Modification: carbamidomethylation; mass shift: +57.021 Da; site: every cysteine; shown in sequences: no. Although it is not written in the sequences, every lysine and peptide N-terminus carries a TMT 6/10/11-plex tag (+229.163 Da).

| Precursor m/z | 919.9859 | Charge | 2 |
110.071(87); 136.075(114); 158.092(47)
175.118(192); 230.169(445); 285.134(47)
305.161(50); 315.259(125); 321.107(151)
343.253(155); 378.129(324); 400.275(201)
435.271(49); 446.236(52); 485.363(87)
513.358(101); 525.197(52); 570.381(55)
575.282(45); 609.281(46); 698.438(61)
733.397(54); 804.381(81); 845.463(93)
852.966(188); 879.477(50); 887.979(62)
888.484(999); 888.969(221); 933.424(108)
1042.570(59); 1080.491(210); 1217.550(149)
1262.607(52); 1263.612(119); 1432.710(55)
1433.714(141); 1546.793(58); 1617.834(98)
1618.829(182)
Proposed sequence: LGIGQSQEM[Oxidation]NTLFR
Assignment confidence: very high, 99%
Lower-ranked matches: none in contention
Mods: oxidation on M9
Calculated monoisotopic mass: 1837.9559 Da
Error: +0.7 ppm
Share of listed intensity explained: 34%
Bond coverage: 8 of 13
Precursor neutral mass: 1837.957 Da
Ions assigned:
* 175.118 = y1 +R
* 435.271 = y3 +LF
* 343.253 = b1 +L
* 400.275 = b2 +G
* 513.358 = b3 +I
* 570.381 = b4 +G
* 698.438 = b5 +Q
* 1042.570 = b8 +SQE
* 158.092 = y1-NH3
* 305.161 = y2-NH3
* 733.397 = y6-CH4SO
* 1262.607 = y11-CH4SO
* 1432.710 = y13-CH4SO
* 315.259 = a1
* 485.363 = a3
* 887.979 = precursor-CH4SO^2+
* 230.169 = intact tag

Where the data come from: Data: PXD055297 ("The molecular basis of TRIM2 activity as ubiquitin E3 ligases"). Species in the dataset: Homo sapiens and Mus musculus. Sample details: method: TMT isobaric labelling, high pH reversed-phase fractionation, nanoLC-MS/MS DDA; fraction: fraction 3. Protein cleavage by trypsin. Note that fragmentation was by HCD.